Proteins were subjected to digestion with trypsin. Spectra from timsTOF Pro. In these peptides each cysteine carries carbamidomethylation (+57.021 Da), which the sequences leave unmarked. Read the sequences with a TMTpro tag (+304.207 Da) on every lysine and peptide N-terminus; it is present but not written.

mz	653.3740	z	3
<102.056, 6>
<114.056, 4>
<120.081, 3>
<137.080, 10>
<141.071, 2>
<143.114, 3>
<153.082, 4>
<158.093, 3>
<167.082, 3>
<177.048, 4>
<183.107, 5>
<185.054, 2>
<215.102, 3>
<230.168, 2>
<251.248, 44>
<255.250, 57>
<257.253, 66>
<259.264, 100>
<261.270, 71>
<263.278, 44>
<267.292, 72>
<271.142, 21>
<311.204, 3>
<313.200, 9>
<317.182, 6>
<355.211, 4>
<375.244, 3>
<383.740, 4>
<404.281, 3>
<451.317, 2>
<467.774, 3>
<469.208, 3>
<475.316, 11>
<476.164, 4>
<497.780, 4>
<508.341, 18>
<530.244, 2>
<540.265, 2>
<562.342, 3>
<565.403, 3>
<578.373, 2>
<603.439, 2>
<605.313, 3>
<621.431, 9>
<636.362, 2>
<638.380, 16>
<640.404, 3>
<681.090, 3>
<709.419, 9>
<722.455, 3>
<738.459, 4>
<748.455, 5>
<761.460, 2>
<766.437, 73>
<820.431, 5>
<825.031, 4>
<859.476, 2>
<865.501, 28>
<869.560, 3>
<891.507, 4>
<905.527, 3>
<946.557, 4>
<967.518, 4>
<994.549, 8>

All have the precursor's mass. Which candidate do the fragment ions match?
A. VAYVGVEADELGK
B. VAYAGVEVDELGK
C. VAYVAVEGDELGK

It is B, VAYAGVEVDELGK. Matched b and y ions: 7 for A, 10 for B and 7 for C.

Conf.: 99%
Peak labels: E immonium (102.056); b1 (404.281); y1 (451.317); b2 (475.316); y2 (508.341); y3 (621.431); b3 (638.380); b4 (709.419); b5 (766.437); b6 (865.501); y6-H2O (946.557); b7 (994.549)